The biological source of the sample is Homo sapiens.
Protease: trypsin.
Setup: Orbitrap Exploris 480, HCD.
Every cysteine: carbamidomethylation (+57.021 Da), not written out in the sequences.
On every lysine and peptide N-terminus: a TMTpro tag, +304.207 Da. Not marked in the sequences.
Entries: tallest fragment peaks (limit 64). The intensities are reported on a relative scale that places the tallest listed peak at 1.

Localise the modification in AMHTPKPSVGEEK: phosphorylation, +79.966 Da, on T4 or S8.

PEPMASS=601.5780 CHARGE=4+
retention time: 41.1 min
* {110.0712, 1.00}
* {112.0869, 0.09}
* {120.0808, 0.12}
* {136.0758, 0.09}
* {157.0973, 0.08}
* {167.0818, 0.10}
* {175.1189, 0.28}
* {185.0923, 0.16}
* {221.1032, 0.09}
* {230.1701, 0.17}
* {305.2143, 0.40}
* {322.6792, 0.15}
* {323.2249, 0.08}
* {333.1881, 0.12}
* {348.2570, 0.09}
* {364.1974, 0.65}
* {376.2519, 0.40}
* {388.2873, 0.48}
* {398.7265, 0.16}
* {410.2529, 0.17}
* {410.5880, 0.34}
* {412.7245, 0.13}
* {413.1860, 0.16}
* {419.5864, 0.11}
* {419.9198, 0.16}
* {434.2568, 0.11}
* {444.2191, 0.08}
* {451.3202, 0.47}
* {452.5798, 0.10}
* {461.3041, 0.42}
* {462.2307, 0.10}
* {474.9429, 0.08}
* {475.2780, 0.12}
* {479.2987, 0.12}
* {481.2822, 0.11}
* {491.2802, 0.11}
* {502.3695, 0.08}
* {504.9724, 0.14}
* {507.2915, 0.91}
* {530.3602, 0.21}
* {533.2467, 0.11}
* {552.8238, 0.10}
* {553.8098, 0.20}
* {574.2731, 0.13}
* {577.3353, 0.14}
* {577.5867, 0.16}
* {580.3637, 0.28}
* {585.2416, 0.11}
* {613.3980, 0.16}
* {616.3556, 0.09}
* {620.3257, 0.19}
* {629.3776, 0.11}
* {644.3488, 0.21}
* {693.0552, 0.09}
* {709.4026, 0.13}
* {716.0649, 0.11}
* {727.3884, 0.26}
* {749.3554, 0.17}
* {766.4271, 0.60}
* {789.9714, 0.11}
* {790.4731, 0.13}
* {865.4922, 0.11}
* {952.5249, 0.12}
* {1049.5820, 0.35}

T4 is the site: AMHT[+79.9663]PKPSVGEEK. It is T4, and not S8, that fits b_4++ at 413.1860, y_6 at 952.5249 and y_7 at 1049.5820.

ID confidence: almost certain
Ions assigned: H immonium 110.07, internal VG 157.10, internal PS-H2O 167.08, internal PS 185.09, whole tag 305.21, b_3++ 322.68, a_1 348.26, b_4-H3PO4++ 364.20, b_1 376.25, b_5-H3PO4++ 412.72, b_4++ 413.19, y_1 451.32, a_2 479.30, internal PK-CO 502.37, b_2 507.29, internal PK 530.36, y_2 580.36, a_3 616.36, b_3 644.35, y_3 709.40, b_4-H3PO4 727.39, y_4 766.43, y_9++ 789.97, y_9++ M+1 790.47, y_5 865.49, y_6 952.52, y_7 1049.58